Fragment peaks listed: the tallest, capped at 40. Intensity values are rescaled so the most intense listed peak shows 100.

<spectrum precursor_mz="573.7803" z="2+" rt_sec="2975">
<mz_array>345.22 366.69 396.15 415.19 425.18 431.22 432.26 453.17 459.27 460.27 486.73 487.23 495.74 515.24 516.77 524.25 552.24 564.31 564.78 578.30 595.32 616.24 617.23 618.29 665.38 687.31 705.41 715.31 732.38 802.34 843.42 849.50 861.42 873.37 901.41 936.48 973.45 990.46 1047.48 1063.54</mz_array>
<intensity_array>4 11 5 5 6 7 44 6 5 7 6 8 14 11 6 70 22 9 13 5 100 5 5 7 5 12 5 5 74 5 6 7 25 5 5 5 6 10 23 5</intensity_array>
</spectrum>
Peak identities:
345.22: y(3) +VAR
432.26: y(4) +S
595.32: y(5) +Y
732.38: y(6) +H
366.69: y(6)^2+
861.42: y(7) +E
431.22: y(7)^2+
990.46: y(8) +E
495.74: y(8)^2+
1047.48: y(9) +G
524.25: y(9)^2+
415.19: b(4)
552.24: b(5) +H
715.31: b(6) +Y
802.34: b(7) +S
901.41: b(8) +V
486.73: b(9)^2+ +A
578.30: y(5)-NH3
843.42: y(7)-H2O
973.45: y(8)-NH3
515.24: y(9)-H2O^2+
687.31: a(6)
564.78: precursor-H2O^2+
396.15: internal EEH
453.17: internal GEEH
487.23: internal HYSV
Best match: VGEEHYSVAR
How sure: 0.99
Mods: none; Monoisotopic mass: 1145.5465 Da; Precursor error: -0.4 ppm; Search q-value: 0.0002; Neutral mass: 1145.546 Da; Peptide ends: one end was not made by the enzyme

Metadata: Species: Adineta vaga. Sample details: material: whole animal soluble protein extract. Protease: trypsin. The instrument was timsTOF Pro.